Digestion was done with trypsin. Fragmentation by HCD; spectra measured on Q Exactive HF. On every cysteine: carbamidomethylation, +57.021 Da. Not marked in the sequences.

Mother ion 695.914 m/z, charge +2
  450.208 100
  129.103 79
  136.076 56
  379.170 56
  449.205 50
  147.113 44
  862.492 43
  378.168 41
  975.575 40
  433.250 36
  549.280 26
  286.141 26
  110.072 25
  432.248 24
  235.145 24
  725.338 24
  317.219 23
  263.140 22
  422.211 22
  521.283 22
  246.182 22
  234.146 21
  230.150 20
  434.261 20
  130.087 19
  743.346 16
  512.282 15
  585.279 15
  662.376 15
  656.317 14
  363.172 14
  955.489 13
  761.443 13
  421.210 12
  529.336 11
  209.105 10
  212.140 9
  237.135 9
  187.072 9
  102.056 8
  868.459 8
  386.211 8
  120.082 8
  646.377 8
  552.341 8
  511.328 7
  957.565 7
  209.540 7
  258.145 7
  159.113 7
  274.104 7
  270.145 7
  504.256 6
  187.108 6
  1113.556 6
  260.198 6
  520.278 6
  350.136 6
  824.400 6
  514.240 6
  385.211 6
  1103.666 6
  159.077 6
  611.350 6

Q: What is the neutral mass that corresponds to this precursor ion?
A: It comes to 1389.813 Da, via (m/z − 1.00728) × 2.

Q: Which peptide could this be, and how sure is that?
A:
1. VSTKLTVLDSLSK (prob. 99%)

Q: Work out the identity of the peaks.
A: 147.113: y1+ | 234.146: y2+ | 434.261: y4+ | 662.376: y6+ | 761.443: y7+ | 862.492: y8+ | 975.575: y9+ | 1103.666: y10+ | 552.341: y10++ | 646.377: y12++ | 187.108: b2+ | 529.336: b5+ | 957.565: b9+ | 129.103: y1-H2O+ | 130.087: y1-NH3+ | 270.145: b3-H2O+ | 511.328: b5-H2O+ | 159.113: a2+
Probably co-isolated: HAFTGAASVESASGEAVHVEK/3 at m/z 695.34, with 209.105: b2+ | 512.282: y4+ | 514.240: b5+ | 585.279: b6+ | 611.350: y5+ | 656.317: b7+ | 743.346: b8+ | 868.459: y8+ | 955.489: y9+ | 1113.556: y11+